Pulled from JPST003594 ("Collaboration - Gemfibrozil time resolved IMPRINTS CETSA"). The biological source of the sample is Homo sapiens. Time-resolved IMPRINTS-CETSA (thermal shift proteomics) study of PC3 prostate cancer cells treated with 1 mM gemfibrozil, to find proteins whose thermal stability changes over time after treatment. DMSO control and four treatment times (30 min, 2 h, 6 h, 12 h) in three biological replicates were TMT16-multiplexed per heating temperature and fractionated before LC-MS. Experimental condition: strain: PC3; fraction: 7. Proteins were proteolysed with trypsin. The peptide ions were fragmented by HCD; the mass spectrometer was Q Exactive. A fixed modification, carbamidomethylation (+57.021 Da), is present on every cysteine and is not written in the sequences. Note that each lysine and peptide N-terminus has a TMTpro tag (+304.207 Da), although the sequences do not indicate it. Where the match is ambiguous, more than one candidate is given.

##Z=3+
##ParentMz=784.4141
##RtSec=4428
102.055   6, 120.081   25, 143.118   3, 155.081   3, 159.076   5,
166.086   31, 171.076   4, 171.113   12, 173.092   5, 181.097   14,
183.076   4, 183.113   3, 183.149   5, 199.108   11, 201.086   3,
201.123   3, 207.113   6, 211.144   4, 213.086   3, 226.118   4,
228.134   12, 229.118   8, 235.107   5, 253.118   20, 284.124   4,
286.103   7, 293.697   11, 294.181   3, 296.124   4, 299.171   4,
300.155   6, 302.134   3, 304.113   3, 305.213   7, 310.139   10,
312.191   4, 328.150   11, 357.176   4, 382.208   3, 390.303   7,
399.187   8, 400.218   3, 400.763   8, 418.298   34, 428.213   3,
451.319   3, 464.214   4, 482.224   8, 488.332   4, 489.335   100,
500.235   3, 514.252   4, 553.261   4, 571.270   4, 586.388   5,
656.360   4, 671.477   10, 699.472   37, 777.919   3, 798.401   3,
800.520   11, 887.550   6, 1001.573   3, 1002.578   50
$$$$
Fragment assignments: 166.09 -> y(1) | 253.12 -> y(2) | 418.30 -> b(1) | 489.34 -> b(2) | 586.39 -> b(3) | 699.47 -> b(4) | 800.52 -> b(5) | 887.55 -> b(6) | 1002.58 -> b(7) | 235.11 -> y(2)-H2O | 390.30 -> a(1) | 671.48 -> a(4) | 143.12 -> internal AV-CO | 155.08 -> internal AT-H2O | 159.08 -> internal AS | 171.11 -> internal AV | 173.09 -> internal AT | 181.10 -> internal PT-H2O | 183.08 -> internal EA-H2O | 183.15 -> internal PI-CO | 199.11 -> internal PT | 201.09 -> internal EA | 201.12 -> internal VE-CO | 211.14 -> internal PI | 213.09 -> internal DP | 228.13 -> internal AVG | 229.12 -> internal VE | 284.12 -> internal TEA-H2O | 286.10 -> internal TSD-H2O | 294.18 -> internal PIT-H2O | 299.17 -> internal AVGA | 300.16 -> internal AVE | 302.13 -> internal TEA | 304.11 -> internal TSD | 310.14 -> internal PTE-H2O | 312.19 -> internal PIT | 328.15 -> internal PTE | 357.18 -> internal GAVE | 399.19 -> internal PTEA | 500.24 -> internal PTEAT | 514.25 -> internal PITSD | 571.27 -> internal PTEATA | 102.06 -> imm. E | 120.08 -> imm. F | 305.21 -> whole tag
Potential peptides:
1. LAPITSDPTEATAVGAVEASF, 90%
Calculated monoisotopic mass: 2350.2229 Da
Precursor mass error: -1.0 ppm
Intensity explained: 86%
Bond coverage: 9 of 20
From protein: Pyruvate kinase PKM (PKM, P14618)
Protein positions: 401-421
Residues the ladder does not order: P8-A19